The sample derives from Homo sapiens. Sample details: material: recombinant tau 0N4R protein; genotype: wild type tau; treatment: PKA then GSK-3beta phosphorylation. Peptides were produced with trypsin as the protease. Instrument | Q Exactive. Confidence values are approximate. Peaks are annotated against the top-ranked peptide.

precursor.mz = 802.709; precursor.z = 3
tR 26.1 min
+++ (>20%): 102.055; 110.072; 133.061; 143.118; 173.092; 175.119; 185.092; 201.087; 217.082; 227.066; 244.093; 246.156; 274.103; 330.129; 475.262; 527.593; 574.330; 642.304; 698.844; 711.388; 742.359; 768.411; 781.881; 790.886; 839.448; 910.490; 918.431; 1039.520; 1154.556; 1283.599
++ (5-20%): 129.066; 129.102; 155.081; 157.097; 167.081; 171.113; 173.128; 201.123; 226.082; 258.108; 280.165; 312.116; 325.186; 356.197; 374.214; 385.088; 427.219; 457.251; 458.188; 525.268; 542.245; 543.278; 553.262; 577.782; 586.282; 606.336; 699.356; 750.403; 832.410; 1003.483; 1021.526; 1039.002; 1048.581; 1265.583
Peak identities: -
Match: no peptide assigned
Measured neutral mass: 2405.105 Da